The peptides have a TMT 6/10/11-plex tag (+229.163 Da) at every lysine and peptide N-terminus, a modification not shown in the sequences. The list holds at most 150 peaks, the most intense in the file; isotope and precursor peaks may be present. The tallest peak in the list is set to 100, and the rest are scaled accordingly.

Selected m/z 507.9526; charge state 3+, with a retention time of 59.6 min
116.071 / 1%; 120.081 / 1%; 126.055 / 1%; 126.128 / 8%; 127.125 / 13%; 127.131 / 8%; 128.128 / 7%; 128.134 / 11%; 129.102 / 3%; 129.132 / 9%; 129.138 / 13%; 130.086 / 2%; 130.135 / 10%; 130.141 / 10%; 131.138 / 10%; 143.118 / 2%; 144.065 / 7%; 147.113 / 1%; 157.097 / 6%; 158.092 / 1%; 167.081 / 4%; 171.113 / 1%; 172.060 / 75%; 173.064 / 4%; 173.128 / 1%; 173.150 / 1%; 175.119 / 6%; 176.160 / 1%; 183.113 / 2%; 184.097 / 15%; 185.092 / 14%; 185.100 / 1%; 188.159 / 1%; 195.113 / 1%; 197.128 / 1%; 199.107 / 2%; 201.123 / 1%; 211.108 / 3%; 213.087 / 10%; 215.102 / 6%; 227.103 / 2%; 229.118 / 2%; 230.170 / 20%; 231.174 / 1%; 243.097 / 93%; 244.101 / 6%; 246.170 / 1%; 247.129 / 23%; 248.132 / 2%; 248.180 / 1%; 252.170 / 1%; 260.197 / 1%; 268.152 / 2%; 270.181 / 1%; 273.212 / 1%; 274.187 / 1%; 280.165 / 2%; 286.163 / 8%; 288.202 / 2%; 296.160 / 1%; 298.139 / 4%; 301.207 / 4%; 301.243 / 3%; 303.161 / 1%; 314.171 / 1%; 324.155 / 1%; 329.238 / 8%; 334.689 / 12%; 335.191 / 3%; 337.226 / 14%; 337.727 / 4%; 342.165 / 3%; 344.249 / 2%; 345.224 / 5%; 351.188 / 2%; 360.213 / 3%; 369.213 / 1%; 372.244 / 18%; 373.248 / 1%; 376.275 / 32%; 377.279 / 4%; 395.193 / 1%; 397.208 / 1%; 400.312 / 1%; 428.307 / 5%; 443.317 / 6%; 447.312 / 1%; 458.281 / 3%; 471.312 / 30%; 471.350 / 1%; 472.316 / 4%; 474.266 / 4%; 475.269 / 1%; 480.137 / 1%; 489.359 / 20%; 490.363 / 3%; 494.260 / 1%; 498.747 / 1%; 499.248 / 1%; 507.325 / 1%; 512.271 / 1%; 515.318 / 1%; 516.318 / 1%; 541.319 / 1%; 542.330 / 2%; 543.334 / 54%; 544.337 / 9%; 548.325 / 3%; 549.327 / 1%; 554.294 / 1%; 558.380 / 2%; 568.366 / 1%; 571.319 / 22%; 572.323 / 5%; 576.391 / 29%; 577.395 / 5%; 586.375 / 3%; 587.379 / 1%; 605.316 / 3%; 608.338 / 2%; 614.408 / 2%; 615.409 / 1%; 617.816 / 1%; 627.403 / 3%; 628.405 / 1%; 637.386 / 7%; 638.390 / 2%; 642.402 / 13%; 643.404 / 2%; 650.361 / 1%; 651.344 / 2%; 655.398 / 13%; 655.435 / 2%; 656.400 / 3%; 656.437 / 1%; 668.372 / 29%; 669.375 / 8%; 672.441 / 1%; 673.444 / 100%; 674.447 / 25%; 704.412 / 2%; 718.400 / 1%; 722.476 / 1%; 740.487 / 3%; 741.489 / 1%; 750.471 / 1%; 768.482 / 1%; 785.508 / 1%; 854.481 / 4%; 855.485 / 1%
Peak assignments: 126.128 tag reporter | 127.125 tag reporter | 127.131 tag reporter | 128.128 tag reporter | 128.134 tag reporter | 129.132 tag reporter | 129.138 tag reporter | 130.135 tag reporter | 130.141 tag reporter | 131.138 tag reporter | 158.092 y1-NH3 | 175.119 y1 | 230.170 whole tag | 231.174 whole tag isotope | 274.187 y2 | 286.163 y5 2+ | 298.139 int(PEA) | 301.243 a1 | 314.171 int(VDV) | 324.155 int(PPE) | 329.238 b1 | 334.689 y6 2+ | 335.191 y6 2+ isotope | 345.224 y3 | 395.193 int(PPEA) | 397.208 int(PEAV) | 400.312 a2 | 428.307 b2 | 474.266 y4 | 475.269 y4 isotope | 494.260 int(PPEAV) | 543.334 b3 | 544.337 b3 isotope | 554.294 y5-NH3 | 571.319 y5 | 572.323 y5 isotope | 614.408 a4 | 615.409 a4 isotope | 642.402 b4 | 643.404 b4 isotope | 650.361 y6-H2O | 651.344 y6-NH3 | 668.372 y6 | 669.375 y6 isotope | 854.481 b6 | 855.485 b6 isotope
Candidate sequences:
#1 VVDVPDPPEAVR (prob. 99%)
Modified residues: only the fixed ones | Precursor mass error: -2.7 ppm | Source protein: Myosin-binding protein C, fast-type (MYBPC2, A0A3Q2KR66) | Residues: 704-715 | Measured neutral mass: 1520.836 Da
Likely co-fragmented peptide: EVM[Oxidation]IVGVGDK, charge 3, m/z 507.63; its peaks: 376.275 y1 | 458.281 b2 | 548.325 y3 | 605.316 b3 | 704.412 y5 | 718.400 b4

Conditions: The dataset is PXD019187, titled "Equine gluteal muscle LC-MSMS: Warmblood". Source organism: Equus caballus. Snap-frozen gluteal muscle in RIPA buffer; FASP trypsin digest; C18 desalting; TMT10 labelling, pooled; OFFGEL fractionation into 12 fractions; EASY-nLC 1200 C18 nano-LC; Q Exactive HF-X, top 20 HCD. Recorded for this sample: strain: Warmblood; material: gluteus medius muscle; mixed groups: myofibrillar myopathy and control horses in one TMT10 set; extract: RIPA buffer protein extract, tryptic peptides. Proteolytic enzyme: trypsin.